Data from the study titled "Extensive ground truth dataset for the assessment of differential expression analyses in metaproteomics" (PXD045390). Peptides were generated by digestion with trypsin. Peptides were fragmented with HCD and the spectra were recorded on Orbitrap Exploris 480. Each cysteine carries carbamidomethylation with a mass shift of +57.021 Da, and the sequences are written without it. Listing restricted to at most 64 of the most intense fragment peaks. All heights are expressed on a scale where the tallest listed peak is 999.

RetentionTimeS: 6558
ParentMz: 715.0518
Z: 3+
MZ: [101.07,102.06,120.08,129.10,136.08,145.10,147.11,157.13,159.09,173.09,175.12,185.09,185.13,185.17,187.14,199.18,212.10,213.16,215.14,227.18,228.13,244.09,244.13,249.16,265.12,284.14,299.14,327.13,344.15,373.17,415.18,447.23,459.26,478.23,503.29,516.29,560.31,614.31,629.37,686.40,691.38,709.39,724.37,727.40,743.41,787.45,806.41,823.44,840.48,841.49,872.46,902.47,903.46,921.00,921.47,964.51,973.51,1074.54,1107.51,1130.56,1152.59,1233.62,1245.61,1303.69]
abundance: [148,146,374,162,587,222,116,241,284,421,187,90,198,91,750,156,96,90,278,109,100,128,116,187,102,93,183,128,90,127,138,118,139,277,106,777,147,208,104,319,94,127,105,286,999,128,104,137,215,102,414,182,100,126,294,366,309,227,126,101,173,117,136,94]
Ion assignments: y1 (175.12), y4 (459.26), y5 (516.29), y6 (629.37), y7 (686.40), y8 (743.41), y9 (872.46), y10 (973.51), b2 (173.09), b3 (244.13), b4 (373.17), b6 (614.31), b7 (727.40), b8 (840.48), b7-H2O (709.39), a2 (145.10), GGI internal (228.13), EGG internal (244.09), Q immonium (101.07), E immonium (102.06)
Suggested sequence: TAAEQLLIASATTEGGIGGNLR - 0.99
Elemental formula: C90H155N27O33
Mass error: +2.6 ppm
Backbone bonds with an ion: 14 of 21
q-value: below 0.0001
Protein match: Acyl CoA dehydrogenase (RL4596, Q1MAF9)
Order not fixed by the main ion series: T1-A2, Q5-L6, A9-T12, G19-L21